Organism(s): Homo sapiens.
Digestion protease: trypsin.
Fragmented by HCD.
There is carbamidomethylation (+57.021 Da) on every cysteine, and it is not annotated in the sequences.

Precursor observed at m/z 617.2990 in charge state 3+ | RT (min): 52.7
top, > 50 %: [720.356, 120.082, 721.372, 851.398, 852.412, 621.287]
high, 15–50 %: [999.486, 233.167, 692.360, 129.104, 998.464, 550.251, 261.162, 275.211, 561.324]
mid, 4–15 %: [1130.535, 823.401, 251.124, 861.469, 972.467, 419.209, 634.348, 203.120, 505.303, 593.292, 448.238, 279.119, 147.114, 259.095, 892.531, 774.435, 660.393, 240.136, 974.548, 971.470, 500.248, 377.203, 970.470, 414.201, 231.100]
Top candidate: RFDMAVMFMSETEKK
How sure: firm, 99%
Chemical formula: C80H128N20O24S3
Precursor mass error: +9.7 ppm
Share of listed intensity explained: 81%
Observed mass: 1848.875 Da
Order taken from the database: R1-D3, T12-E13
Matched peaks: 120.082: immonium F; 129.104: y1-H2O; 147.114: y1; 231.100: int(ET); 251.124: int(MF-CO); 275.211: y2; 279.119: int(MF); 419.209: b3; 500.248: y8^2; 505.303: y4; 550.251: b4; 593.292: a5; 621.287: b5; 634.348: y5; 692.360: a6; 720.356: b6; 721.372: y6; 823.401: a7; 851.398: b7; 852.412: y7; 970.470: a8; 971.470: a8+i; 998.464: b8; 999.486: y8; 1130.535: y9